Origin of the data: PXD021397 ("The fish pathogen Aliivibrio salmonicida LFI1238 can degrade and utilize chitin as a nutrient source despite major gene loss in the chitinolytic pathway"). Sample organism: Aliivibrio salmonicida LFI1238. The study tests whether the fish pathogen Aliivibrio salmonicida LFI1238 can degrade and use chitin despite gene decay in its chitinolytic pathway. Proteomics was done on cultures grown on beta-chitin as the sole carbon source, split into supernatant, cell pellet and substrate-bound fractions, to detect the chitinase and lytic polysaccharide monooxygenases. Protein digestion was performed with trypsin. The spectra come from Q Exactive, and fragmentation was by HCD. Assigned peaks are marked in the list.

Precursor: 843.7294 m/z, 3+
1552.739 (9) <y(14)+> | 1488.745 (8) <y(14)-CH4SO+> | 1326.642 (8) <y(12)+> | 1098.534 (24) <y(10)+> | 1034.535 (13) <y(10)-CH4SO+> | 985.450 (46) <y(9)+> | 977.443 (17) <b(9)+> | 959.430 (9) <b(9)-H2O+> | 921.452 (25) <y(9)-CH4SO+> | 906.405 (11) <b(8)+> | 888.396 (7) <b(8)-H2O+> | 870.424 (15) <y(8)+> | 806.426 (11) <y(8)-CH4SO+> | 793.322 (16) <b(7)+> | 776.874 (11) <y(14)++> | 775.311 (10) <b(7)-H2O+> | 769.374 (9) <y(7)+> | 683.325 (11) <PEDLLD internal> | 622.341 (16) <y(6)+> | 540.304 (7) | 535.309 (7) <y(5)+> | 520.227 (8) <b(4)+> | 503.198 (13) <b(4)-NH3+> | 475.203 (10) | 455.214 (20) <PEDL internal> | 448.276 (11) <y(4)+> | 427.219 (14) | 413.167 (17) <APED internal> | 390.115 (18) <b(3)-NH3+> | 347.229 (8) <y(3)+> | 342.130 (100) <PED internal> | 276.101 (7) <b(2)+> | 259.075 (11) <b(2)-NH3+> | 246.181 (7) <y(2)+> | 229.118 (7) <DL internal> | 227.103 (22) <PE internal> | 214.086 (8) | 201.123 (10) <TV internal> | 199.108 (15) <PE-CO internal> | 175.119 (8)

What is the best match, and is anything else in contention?
#1 QM(+15.99)MIESGIAPEDLLDTM(+15.99)SSTTVK (prob. 0.98)

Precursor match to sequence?
The deviation from the calculated m/z of 843.7305 is -1.3 ppm.

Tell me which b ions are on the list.
b2, b4, b7, b8 and b9.

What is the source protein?
DNA-binding protein (VSAL_I2145, B6EIG2), residues 66 to 88.